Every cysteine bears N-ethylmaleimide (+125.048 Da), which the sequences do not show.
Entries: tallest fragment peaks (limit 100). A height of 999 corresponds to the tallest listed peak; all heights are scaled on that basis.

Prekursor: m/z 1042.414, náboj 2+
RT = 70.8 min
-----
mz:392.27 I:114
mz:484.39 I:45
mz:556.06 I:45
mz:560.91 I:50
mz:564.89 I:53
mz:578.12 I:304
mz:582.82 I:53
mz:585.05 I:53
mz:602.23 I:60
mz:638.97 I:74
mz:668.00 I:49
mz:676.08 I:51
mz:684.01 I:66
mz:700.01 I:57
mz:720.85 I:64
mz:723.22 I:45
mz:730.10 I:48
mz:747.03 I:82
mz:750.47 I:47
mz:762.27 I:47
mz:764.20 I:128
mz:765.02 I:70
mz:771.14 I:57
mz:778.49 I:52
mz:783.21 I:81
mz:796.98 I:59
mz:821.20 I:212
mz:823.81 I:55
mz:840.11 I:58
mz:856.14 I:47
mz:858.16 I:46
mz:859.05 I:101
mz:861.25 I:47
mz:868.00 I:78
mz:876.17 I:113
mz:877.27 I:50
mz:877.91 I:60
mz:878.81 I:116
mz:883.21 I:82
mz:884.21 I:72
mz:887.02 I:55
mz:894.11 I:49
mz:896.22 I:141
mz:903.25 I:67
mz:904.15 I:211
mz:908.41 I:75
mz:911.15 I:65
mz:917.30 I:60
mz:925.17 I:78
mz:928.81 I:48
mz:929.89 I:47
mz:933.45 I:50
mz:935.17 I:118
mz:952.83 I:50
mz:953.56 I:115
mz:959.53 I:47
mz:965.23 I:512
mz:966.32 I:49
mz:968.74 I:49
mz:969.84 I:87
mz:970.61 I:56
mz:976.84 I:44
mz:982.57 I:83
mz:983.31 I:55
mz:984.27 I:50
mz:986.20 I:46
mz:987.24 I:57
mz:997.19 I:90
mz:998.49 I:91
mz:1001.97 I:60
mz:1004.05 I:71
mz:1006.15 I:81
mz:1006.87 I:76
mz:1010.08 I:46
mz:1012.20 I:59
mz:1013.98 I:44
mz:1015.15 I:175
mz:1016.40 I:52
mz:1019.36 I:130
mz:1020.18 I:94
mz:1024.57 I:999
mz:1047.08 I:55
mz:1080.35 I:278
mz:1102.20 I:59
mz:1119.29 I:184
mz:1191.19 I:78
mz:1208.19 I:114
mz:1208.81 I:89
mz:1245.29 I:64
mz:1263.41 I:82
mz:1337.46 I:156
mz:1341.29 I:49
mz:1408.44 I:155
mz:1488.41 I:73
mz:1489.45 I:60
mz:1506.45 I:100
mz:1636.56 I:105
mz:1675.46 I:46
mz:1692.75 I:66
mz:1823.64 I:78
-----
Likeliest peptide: FEGNCAEQDGSGWWMNK
Certainty: 0.99
Modified residues: only the fixed ones
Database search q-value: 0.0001
Source protein: Fibrinogen gamma chain (Fgg, Q8VCM7)
Protein positions: 347-363
Taxon: Mus musculus
Measured neutral mass: 2082.813 Da
Order not shown by the fragments: G3-N4, W14-M15, N16-K17
Identified fragments:
y4	578.12
b5	676.08
b6-NH3	730.10
b6	747.03
y5	764.20
y5 M+1	765.02
y6	821.20
b7-H2O	858.16
b7-NH3	859.05
b7	876.17
b7 M+1	877.27
y15²⁺	904.15
y7	908.41
y8	965.23
y8 M+1	966.32
y16²⁺	968.74
b8-H2O	986.20
b8-NH3	987.24
y9	1080.35
b9-NH3	1102.20
b9	1119.29
b11-H2O	1245.29
b11	1263.41
y11	1337.46
y12	1408.44
b13-H2O	1488.41
b13	1506.45
y13	1636.56
b14-NH3	1675.46
b15	1823.64

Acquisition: enzyme=trypsin. Run on Orbitrap Fusion Lumos, fragmented with CID. Fragments were measured at unit resolution, so match them within 0.5 m/z.